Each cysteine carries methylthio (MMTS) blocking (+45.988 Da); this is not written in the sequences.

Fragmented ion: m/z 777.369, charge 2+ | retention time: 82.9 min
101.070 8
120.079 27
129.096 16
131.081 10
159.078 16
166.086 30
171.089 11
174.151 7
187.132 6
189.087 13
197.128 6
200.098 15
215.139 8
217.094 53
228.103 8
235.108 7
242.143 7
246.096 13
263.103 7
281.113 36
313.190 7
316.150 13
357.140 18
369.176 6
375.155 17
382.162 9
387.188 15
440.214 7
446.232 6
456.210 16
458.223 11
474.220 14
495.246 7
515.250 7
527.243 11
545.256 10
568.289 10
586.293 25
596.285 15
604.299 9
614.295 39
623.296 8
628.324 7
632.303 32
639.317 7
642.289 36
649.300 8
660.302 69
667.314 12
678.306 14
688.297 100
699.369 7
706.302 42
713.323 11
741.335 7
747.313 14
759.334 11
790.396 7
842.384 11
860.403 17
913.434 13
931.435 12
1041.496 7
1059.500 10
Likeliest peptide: SASEVASDLAQLTDF (confidence 99%)
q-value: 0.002
From protein: Probable family 17 glucosidase SCW4 (SCW4, P53334)
Location: 149-163
Species: Saccharomyces cerevisiae
Peak annotations: 166.086 = y1; 281.113 = y2; 382.162 = y3; 495.246 = y4; 623.296 = y5; 159.078 = b2; 375.155 = b4; 474.220 = b5; 545.256 = b6; 747.313 = b8; 860.403 = b9; 931.435 = b10; 1059.500 = b11; 263.103 = y2-H2O; 790.396 = y7-NH3; 357.140 = b4-H2O; 456.210 = b5-H2O; 527.243 = b6-H2O; 842.384 = b9-H2O; 913.434 = b10-H2O; 1041.496 = b11-H2O; 131.081 = a2; 313.190 = int LAQ; 316.150 = int SEV; 387.188 = int ASEV; 458.223 = int QLTD; 101.070 = imm Q; 120.079 = imm F

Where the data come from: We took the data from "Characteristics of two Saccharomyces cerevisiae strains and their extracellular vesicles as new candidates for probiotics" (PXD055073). The sample analysed here came from Saccharomyces cerevisiae. Dried EV pellets were lysed in SDS/TCEP, alkylated with MMTS, processed by SP3 and digested with trypsin. Peptides ran on an Evosep One with an 88-min C18 gradient and an Orbitrap Exploris 480, positive-mode DDA with HCD. Protein digestion was performed with trypsin.